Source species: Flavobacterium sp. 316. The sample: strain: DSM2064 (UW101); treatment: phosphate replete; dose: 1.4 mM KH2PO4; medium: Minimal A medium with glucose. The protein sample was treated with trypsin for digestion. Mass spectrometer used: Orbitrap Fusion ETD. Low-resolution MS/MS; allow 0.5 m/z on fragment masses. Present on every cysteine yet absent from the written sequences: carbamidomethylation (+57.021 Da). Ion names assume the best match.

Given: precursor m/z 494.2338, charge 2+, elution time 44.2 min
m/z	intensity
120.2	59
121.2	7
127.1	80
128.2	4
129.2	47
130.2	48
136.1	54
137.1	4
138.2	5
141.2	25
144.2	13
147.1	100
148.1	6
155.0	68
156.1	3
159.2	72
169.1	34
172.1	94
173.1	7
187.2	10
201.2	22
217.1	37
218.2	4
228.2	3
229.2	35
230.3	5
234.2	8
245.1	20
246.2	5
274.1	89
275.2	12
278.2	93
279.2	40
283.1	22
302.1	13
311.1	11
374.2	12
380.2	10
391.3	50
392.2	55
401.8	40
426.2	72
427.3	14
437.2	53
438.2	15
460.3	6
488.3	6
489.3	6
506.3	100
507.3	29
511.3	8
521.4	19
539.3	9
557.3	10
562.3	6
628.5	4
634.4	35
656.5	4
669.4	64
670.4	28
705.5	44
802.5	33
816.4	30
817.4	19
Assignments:
  147.1 y1
  278.2 y2
  391.3 y3
  506.3 y4
  669.4 y5
  816.4 y6
  172.1 b2
  129.2 y1-H2O
  374.2 y3-NH3
  488.3 y4-H2O
  155.0 b2-NH3
  302.1 b3-NH3
  144.2 a2
  120.2 immonium F
  136.1 immonium Y
  507.3 y4 isotope
  670.4 y5 isotope
  817.4 y6 isotope
Peptide call: GNFYDLMK
ID confidence: 0.99
Modified residues: none | Elemental formula: C45H66N10O13S | Monoisotopic mass: 986.4532 Da | Precursor mass error: -0.1 ppm | Share of listed intensity explained: 45% | Bonds covered: 6 of 7 | Residues the ladder does not order: G1-N2